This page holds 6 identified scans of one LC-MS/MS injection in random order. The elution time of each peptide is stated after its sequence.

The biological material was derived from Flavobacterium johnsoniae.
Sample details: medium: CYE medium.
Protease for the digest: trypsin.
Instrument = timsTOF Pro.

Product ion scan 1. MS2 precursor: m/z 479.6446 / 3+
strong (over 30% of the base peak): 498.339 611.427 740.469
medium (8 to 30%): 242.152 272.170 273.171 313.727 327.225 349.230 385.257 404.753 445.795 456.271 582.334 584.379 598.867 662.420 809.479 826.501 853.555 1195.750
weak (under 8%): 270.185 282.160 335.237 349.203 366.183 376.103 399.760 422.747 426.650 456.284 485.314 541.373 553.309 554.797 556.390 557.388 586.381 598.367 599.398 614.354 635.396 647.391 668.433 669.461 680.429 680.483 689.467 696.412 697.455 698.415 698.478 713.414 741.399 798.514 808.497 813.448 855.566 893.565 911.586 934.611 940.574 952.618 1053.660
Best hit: IKKDVIEILIPR (firm)
Fragment ions:
272.170,y2
349.230,b6^2
385.257,y3
404.753,b7-H2O^2
456.284,internal KDVI
485.314,b4
498.339,y4
584.379,b5
598.367,y10^2
598.867,y10^2 isotope
611.427,y5
662.420,y11^2
669.461,a6
680.429,b6-NH3
697.455,b6
740.469,y6
808.497,b7-H2O
809.479,b7-NH3
826.501,b7
853.555,y7
934.611,y8-H2O
952.618,y8
1195.750,y10
tR = 64.7 min

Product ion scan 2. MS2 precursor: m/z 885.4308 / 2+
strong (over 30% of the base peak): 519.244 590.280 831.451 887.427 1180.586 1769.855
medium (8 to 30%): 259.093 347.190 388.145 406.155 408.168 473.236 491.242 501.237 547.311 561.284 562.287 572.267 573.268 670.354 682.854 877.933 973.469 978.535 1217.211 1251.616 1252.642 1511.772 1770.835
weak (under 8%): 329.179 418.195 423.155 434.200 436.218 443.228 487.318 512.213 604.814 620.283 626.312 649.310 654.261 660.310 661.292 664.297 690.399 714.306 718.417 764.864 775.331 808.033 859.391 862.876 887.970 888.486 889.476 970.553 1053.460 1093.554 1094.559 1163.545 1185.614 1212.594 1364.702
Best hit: EEFLASDFNGITVAEK (firm)
Fragment ions:
259.093,b2
329.179,y3-H2O
347.190,y3
388.145,b3-H2O
406.155,b3
501.237,b4-H2O
519.244,b4
547.311,y5
562.287,a5
572.267,b5-H2O
590.280,b5
626.312,y12^2
682.854,y13^2
831.451,y8
978.535,y9
1053.460,b9
1093.554,y10
1094.559,y10 isotope
1163.545,y11-NH3
1180.586,y11
1251.616,y12
1364.702,y13
1511.772,y14
1769.855,p
tR = 72.1 min

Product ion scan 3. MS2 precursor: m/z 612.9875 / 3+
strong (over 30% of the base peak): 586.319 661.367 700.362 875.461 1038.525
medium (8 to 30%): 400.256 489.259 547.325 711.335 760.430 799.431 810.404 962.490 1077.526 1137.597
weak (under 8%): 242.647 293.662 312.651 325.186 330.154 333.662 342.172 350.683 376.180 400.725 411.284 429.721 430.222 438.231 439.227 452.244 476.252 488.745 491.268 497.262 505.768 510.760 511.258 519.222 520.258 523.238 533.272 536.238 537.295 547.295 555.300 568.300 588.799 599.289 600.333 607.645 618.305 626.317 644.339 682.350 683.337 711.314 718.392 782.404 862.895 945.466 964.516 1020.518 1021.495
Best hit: KLGTFNVDYVNPLNDK (firm)
Fragment ions:
293.662,y5^2
325.186,internal NPL
342.172,y6-NH3^2
350.683,y6^2
376.180,y3
400.256,b4
429.721,b8-NH3^2
438.231,b8^2
439.227,internal NPLN
489.259,y4
510.760,b9-H2O^2
511.258,b9-NH3^2
547.325,b5
568.300,y5-H2O
586.319,y5
588.799,y10^2
626.317,b11^2
644.339,b6-NH3
661.367,b6
682.350,y6-H2O
683.337,y6-NH3
700.362,y6
760.430,b7
782.404,y7-NH3
799.431,y7
875.461,b8
945.466,y8-NH3
962.490,y8
1020.518,b9-H2O
1021.495,b9-NH3
1038.525,b9
1077.526,y9
1137.597,b10
tR = 66.6 min

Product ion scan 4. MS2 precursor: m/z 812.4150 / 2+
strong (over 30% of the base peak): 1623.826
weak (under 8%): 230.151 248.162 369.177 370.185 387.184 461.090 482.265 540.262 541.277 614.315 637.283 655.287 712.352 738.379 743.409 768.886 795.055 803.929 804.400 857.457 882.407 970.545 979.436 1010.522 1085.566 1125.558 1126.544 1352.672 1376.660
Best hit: SLANIDKNLDYETK (firm)
Fragment ions:
230.151,y2-H2O
248.162,y2
369.177,b4-NH3
482.265,b5-NH3
540.262,y4
614.315,b6
637.283,y5-H2O
655.287,y5
712.352,y12^2
768.886,y13^2
882.407,y7
1010.522,y8
1125.558,y9
1352.672,y11
1376.660,b12
tR = 43.8 min

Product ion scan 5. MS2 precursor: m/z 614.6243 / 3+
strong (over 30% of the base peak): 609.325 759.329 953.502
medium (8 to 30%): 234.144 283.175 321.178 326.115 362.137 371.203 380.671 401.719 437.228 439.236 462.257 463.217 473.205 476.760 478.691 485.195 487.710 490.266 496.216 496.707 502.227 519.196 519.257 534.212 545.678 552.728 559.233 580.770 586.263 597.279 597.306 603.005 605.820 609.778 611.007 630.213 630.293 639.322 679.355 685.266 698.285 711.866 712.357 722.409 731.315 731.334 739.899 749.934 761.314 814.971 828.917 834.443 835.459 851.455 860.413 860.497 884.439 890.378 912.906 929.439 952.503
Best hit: RTDEQEMTEIFLDSK (firm)
Fragment ions:
234.144,y2
362.137,internal EMT
462.257,y4
463.217,internal FLDS
476.760,y8^2
485.195,b4-NH3
496.216,b8^2
502.227,b4
609.325,y5
630.293,b5
722.409,y6
731.334,a6
759.329,b6
851.455,y7
890.378,b7
952.503,y8
tR = 63.8 min

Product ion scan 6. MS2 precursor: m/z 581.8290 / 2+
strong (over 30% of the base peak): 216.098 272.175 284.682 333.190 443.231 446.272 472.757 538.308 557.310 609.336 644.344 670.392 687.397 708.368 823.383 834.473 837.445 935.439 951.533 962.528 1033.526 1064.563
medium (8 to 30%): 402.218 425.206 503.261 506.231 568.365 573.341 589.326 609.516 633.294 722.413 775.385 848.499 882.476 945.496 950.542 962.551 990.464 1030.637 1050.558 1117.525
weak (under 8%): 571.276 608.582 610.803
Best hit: SLQFLNEALK (firm)
Fragment ions:
472.757,y8-H2O^2
503.261,internal QFLN
538.308,y9^2
589.326,b5
687.397,y6
834.473,y7
945.496,y8-NH3
962.528,y8
tR = 68.8 min